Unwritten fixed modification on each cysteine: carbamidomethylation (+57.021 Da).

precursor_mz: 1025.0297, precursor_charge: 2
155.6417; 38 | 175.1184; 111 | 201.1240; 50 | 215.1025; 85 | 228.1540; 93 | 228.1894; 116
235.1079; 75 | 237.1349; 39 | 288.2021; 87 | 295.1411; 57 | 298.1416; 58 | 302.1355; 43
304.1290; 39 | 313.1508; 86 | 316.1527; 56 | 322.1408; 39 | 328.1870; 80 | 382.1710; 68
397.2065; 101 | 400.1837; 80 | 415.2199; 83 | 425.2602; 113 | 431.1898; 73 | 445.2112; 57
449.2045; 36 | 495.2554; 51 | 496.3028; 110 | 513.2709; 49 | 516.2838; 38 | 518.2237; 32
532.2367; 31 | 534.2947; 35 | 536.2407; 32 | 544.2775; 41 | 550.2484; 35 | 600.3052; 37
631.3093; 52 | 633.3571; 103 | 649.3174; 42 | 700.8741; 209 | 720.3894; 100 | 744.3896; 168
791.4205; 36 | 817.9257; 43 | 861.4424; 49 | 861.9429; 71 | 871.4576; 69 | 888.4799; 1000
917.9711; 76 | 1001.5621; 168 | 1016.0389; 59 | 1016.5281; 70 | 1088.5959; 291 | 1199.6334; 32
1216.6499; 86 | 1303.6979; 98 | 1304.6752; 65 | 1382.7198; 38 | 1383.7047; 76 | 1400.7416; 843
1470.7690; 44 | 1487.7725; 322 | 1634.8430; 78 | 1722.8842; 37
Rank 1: VDLSFSPSQSLPASHAHLR (almost certain, 99%)
Error: +0.4 ppm | Protein match: Alpha-2-macroglobulin (A2M, P01023) | Protein positions: 568-586 | Residues the ladder does not order: V1-D2
Ion assignments:
155.6417; 38 = unknown | 175.1184; 111 = y1 | 201.1240; 50 = int(LS) | 215.1025; 85 = b2 | 228.1540; 93 = unknown | 228.1894; 116 = unknown
235.1079; 75 = int(SF) | 237.1349; 39 = unknown | 288.2021; 87 = y2 | 295.1411; 57 = int(PSQ-H2O) | 298.1416; 58 = int(DLS-H2O) | 302.1355; 43 = unknown
304.1290; 39 = int(SFS-H2O) | 313.1508; 86 = int(PSQ) | 316.1527; 56 = int(DLS) | 322.1408; 39 = int(SFS) | 328.1870; 80 = b3 | 382.1710; 68 = unknown
397.2065; 101 = b4-H2O | 400.1837; 80 = int(SPSQ) | 415.2199; 83 = b4 | 425.2602; 113 = y3 | 431.1898; 73 = unknown | 445.2112; 57 = unknown
449.2045; 36 = unknown | 495.2554; 51 = unknown | 496.3028; 110 = y4 | 513.2709; 49 = unknown | 516.2838; 38 = unknown | 518.2237; 32 = unknown
532.2367; 31 = unknown | 534.2947; 35 = unknown | 536.2407; 32 = unknown | 544.2775; 41 = b5-H2O | 550.2484; 35 = unknown | 600.3052; 37 = unknown
631.3093; 52 = b6-H2O | 633.3571; 103 = y5 | 649.3174; 42 = b6 | 700.8741; 209 = y13++ | 720.3894; 100 = y6 | 744.3896; 168 = y14++
791.4205; 36 = y7 | 817.9257; 43 = y15++ | 861.4424; 49 = y16++ | 861.9429; 71 = y16++ isotope | 871.4576; 69 = y8-NH3 | 888.4799; 1000 = y8
917.9711; 76 = y17++ | 1001.5621; 168 = y9 | 1016.0389; 59 = parent-H2O++ | 1016.5281; 70 = parent-NH3++ | 1088.5959; 291 = y10 | 1199.6334; 32 = y11-NH3
1216.6499; 86 = y11 | 1303.6979; 98 = y12 | 1304.6752; 65 = unknown | 1382.7198; 38 = y13-H2O | 1383.7047; 76 = y13-NH3 | 1400.7416; 843 = y13
1470.7690; 44 = unknown | 1487.7725; 322 = y14 | 1634.8430; 78 = y15 | 1722.8842; 37 = unknown

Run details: Species of origin: Homo sapiens. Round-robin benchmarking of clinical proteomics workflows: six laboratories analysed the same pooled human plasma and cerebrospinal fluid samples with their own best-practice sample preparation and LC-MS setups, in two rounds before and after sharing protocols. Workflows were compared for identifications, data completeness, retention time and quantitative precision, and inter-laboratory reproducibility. Cleaved with trypsin. Fragmentation was carried out by HCD.